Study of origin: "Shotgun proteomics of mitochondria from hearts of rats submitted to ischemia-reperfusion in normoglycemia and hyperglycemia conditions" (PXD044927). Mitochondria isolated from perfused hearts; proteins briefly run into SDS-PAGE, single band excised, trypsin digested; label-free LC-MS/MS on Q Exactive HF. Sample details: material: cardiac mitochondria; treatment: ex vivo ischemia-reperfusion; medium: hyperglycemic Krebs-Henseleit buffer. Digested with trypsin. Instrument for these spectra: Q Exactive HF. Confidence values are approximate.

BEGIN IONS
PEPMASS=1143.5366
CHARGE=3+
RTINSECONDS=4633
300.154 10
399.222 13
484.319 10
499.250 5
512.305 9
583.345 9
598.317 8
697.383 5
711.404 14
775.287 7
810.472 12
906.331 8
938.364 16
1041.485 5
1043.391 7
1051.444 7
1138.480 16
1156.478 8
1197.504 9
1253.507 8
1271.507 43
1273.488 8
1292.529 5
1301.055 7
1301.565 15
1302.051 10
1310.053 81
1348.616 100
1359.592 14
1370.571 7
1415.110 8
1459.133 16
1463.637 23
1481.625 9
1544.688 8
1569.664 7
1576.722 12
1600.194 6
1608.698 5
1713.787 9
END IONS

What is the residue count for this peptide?
28 amino acid residues.

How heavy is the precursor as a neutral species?
The neutral mass is 3427.588 Da, from (m/z − 1.00728) × 3.

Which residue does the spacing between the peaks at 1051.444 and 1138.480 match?
Subtraction gives 87.036, which matches the residue mass of serine (S) (87.032).

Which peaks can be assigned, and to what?
1348.616 y10, 1310.053 y20²⁺, 1463.637 y11, 938.364 y6, 1138.480 y8, 1459.133 y23²⁺, 1301.565 y20-H2O²⁺ iso1, 1359.592 y21²⁺, 711.404 b7, 399.222 b4, 1576.722 y12, 810.472 b8, 300.154 int(EGL), 1713.787 y13, 583.345 b6, 1197.504 y18²⁺, 512.305 b5, 1415.110 y22-NH3²⁺, 1301.055 y20-H2O²⁺, 1051.444 y7, 1600.194 y26-NH3²⁺, 1608.698 y26²⁺

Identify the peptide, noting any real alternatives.
LVEGLAQVPQGHC(+125.05)EEHLDPLSIYC(+125.05)EQDR - 99%

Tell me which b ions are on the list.
b4, b5, b6, b7 and b8.

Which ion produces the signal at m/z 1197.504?
Ion: y18²⁺. m/z: 1197.504. Corresponds to the last 18 residues (GHCEEHLDPLSIYCEQDR), charge 2+.

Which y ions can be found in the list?
y6, y7, y8, y10, y11, y12, y13, y18, y20, y21, y23 and y26.

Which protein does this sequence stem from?
Tripartite motif-containing protein 72 (Trim72, A0JPQ4), residues 74 to 101.